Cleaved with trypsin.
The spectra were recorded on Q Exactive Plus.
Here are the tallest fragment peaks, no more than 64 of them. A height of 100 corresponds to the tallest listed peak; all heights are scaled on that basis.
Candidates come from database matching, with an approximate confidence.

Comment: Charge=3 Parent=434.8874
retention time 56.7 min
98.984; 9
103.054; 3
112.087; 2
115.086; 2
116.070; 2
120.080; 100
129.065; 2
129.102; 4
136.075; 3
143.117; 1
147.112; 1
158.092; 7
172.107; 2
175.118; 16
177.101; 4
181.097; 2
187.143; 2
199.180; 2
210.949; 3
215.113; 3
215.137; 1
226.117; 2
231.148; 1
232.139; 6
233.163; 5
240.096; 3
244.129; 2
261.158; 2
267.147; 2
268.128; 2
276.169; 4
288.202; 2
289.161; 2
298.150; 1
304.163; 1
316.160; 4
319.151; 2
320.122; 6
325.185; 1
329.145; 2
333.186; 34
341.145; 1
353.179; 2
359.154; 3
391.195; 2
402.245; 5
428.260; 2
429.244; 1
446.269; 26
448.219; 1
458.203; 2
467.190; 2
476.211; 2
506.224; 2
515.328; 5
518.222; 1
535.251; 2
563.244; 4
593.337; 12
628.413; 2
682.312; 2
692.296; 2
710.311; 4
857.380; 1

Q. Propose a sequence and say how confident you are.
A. DKDGFFFITGR (0.98)

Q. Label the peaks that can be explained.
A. 112.087 imm R-NH3, 120.080 imm F, 158.092 y1-NH3, 175.118 y1, 187.143 IT-CO internal, 215.113 y2-NH3, 215.137 IT internal, 226.117 b2-H2O, 232.139 y2, 233.163 FI-CO internal, 244.129 b2, 261.158 FI internal, 316.160 y3-NH3, 320.122 DGF internal, 333.186 y3, 341.145 b3-H2O, 359.154 b3, 428.260 y4-H2O, 429.244 y4-NH3, 446.269 y4, 448.219 KDGF internal, 467.190 DGFF internal, 535.251 a5, 563.244 b5, 593.337 y5, 682.312 a6, 692.296 b6-H2O, 710.311 b6, 857.380 b7

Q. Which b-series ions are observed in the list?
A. b2, b3, b5, b6 and b7.

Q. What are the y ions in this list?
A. y1, y2, y3, y4 and y5.

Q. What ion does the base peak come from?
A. m/z 120.080 represents imm F, namely the immonium ion of phenylalanine.